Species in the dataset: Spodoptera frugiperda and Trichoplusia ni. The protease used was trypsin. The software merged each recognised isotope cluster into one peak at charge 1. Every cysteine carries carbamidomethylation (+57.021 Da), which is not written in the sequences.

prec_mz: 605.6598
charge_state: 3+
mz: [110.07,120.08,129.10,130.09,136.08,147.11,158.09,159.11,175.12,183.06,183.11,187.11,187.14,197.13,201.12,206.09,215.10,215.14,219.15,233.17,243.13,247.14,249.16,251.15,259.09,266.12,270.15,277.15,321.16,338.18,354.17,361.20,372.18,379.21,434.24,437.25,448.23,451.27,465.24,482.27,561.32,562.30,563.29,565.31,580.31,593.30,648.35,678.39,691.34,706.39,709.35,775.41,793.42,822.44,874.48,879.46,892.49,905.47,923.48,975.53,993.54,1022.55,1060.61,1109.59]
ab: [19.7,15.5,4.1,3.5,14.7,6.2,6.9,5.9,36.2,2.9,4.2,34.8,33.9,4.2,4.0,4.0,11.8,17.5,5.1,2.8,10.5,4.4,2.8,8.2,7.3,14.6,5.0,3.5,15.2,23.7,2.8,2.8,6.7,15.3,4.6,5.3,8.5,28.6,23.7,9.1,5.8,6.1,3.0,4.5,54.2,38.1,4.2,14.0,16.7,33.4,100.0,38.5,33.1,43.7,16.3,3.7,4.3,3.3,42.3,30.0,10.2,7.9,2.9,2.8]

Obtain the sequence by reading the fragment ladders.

In neutral form, the 3+ precursor at m/z 605.6598 has a mass of 1813.958 Da.

y ions, from the C-terminus, starting at water plus a proton (19.018):
y1 175.12: +156.10 = R
y2 338.18: +163.06 = Y
y3 451.27: +113.09 = L/I
y4 580.31: +129.04 = E
y5 709.35: +129.04 = E
y6 822.44: +113.09 = L/I
y7 923.48: +101.04 = T
y8 1022.55: +99.07 = V
y9 1109.59: +87.04 = S
Delta mass, final y ion to intact peptide (MH+): 705.37 = residues not identified by this step

b series, reading in from the N-terminus, initial value a proton (1.007):
b2 215.10: +214.09 = a gap that fits D + V (order open)
b4 465.24: +250.14 = a gap that fits H + L/I (order open)
b5 593.30: +128.06 = Q
b6 706.39: +113.09 = L/I
b7 793.42: +87.03 = S
b8 892.49: +99.07 = V
b9 993.54: +101.05 = T

Putting the steps together: (214.09 Da)(250.14 Da)QLSVTLEELYR. This is not a full sequence. Leu and Ile weigh the same, so both are written L.

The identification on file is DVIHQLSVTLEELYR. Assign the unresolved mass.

DV weighs 214.095, for the gap of 214.09.
IH weighs 250.143, for the gap of 250.14.
Peptide mass: 1813.957 Da (calculated).

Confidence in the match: firm, 99%
What each peak is: y5 709.35 | y4 580.31 | y6 822.44 | y7 923.48 | b7-18 775.41 | b5 593.30 | y1 175.12 | a2 187.11 | int TL-28 187.14 | b6 706.39 | b7 793.42 | b9-18 975.53 | y3 451.27 | y2 338.18 | b4 465.24 | imm(H) 110.07 | int TL 215.14 | y5-18 691.34 | b8-18 874.48 | int IHQ 379.21 | y2-17 321.16 | imm(Y) 136.08 | int HQ 266.12 | a6 678.39 | b2 215.10 | int LE 243.13 | b9 993.54 | int IH 251.15 | y8 1022.55 | int EE 259.09 | y1-17 158.09 | int LEE 372.18 | y4-18 562.30 | a4 437.25 | y3-17 434.24 | a5 565.31 | b8 892.49 | int LS-18 183.11 | int TL-18 197.13 | int LS 201.12 | int LY 277.15 | y7-18 905.47 | int LEE-18 354.17 | int LY-28 249.16 | y9 1109.59